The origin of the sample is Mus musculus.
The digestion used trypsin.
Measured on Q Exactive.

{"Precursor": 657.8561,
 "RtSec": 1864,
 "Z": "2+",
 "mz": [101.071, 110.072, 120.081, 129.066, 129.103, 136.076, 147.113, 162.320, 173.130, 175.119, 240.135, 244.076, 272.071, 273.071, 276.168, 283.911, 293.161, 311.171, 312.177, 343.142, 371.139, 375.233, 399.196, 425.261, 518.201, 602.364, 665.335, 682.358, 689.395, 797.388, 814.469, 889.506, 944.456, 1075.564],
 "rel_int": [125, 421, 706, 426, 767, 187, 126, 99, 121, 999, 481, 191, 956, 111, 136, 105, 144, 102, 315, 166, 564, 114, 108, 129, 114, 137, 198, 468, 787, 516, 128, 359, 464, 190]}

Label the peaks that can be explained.
175.119: y1+ +R
276.168: y2+ +T
375.233: y3+ +V
602.364: y5+ +NL
689.395: y6+ +S
889.506: y8+ +SL
1075.564: y10+ +AD
240.135: b2+ +(pyro)-QK
311.171: b3+ +A
293.161: b3-H2O+
101.071: Imm-Q

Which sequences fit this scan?
(pyro)-QKADSLSNLVTR, 99%

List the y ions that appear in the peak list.
y1, y2, y3, y5, y6, y8 and y10.

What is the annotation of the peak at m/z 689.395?
The ion observed at m/z 689.395 is y6+. It represents the last 6 residues (SNLVTR), charge 1+.

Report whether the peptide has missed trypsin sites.
1, C-terminal to K2.

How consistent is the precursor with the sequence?
The m/z should be 657.8542 in theory, so the error is +2.8 ppm.